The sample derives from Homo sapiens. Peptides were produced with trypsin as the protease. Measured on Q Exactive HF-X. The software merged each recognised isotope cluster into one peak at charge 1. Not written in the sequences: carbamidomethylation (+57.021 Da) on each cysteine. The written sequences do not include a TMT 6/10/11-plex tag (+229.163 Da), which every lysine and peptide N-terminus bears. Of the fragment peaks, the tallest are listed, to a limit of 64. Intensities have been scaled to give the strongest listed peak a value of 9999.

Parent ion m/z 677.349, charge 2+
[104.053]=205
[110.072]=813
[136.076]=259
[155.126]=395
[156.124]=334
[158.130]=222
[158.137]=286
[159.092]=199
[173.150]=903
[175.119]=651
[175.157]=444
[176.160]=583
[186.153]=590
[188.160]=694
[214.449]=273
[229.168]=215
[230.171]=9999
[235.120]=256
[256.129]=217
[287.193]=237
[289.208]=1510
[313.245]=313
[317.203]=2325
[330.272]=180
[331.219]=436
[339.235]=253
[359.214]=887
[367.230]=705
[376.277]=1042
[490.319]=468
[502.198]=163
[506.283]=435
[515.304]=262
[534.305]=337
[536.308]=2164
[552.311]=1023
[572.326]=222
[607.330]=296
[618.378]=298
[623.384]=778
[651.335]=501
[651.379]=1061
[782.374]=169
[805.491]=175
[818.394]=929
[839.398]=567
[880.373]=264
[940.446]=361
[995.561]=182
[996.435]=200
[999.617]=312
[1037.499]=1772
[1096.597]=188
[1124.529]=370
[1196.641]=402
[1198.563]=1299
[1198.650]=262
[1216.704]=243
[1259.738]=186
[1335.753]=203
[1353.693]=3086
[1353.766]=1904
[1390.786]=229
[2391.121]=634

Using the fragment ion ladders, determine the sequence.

Precursor m/z 677.349 at 2+ works out to 1352.683 Da neutral mass.

In the y series, reading runs from the C-terminus and begins at water plus a proton (19.018):
y1 376.277: +357.259 = K(+229.16)
y2 536.308: +160.031 = C(+57.02)
y3 651.335: +115.027 = D
y4 782.374: +131.039 = M
y5 839.398: +57.024 = G
y6 940.446: +101.048 = T
y7 1037.499: +97.053 = P
The whole peptide (MH+) lies 316.19 above the last y ion, matching S with the terminal +229.16

Reading the b ions from the N-terminus, with a proton (1.007) as the start:
b1 317.203: +316.196 = S with the terminal +229.16
b3 515.304: +198.101 = possibly P + T
b4 572.326: +57.022 = G
b6 818.394: +246.068 = possibly D + M
MH+ - H2O - last b ion: 517.29 = possibly C(+57.02) + K(+229.16)

The match is SPTGMDCK (calculated mass 1352.683 Da).

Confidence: very strong, 99%
Identified fragments:
* 376.28 = y1 +K
* 536.31 = y2 +C
* 651.34 = y3 +D
* 782.37 = y4 +M
* 839.40 = y5 +G
* 940.45 = y6 +T
* 1037.50 = y7 +P
* 317.20 = b1 +S
* 515.30 = b3 +PT
* 572.33 = b4 +G
* 818.39 = b6 +MD
* 289.21 = a1
* 1353.69 = prec
* 256.13 = PTG internal
* 502.20 = PTGMD internal
* 104.05 = Imm-M
* 230.17 = tag ion